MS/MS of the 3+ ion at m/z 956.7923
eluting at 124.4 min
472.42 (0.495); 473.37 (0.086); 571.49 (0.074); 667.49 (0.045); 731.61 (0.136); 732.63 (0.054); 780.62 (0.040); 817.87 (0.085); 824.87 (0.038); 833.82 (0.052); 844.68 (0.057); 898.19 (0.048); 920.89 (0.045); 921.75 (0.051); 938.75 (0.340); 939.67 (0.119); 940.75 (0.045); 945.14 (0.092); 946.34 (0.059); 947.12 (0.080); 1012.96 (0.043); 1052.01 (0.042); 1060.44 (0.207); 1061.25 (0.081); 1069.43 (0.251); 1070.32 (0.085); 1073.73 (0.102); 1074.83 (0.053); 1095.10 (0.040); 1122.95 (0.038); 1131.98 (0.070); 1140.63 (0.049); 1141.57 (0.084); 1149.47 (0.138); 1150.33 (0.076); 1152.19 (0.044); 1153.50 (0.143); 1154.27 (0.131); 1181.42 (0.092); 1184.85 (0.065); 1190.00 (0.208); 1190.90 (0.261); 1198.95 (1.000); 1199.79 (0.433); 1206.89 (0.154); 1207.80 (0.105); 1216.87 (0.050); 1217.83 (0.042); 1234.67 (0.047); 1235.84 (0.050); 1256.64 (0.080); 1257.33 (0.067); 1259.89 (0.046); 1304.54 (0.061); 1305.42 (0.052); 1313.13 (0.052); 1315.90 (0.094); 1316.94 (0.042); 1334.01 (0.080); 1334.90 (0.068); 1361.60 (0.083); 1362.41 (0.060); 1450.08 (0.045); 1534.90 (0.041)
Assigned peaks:
y4	472.42
y4+i	473.37
y5	571.49
b12²⁺	667.49
y6	731.61
y6+i	732.63
y14²⁺	817.87
b16²⁺	898.19
b18²⁺	1012.96
b19-H2O²⁺	1060.44
b19²⁺	1069.43
b20²⁺	1149.47
b21-H2O²⁺	1190.00
b21²⁺	1198.95
y21²⁺	1206.89
b11	1234.67
y22²⁺	1256.64
y23²⁺	1313.13
Peptide: ENIVSEQAHILVDC[+57.0215]GEDN[+0.9840]LC[+57.0215]VPDLK
Estimated probability: 0.30
Other contenders: ENIVSEQ[+0.9840]AHILVDC[+57.0215]GEDNLC[+57.0215]VPDLK, probability 0.25
The peaks do not settle the modification site.

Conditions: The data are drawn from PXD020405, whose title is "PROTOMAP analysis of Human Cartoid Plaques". The sample originates from Homo sapiens. Sample details: material: carotid atherosclerotic plaque tissue; clinical group: carotid atherosclerosis; method: SDS-PAGE in-gel tryptic digest, label-free LC-MS/MS; fraction: gel band 2. Digestion protease: trypsin. Fragmentation type: CID. MS2 resolution: low (0.5 m/z tolerance).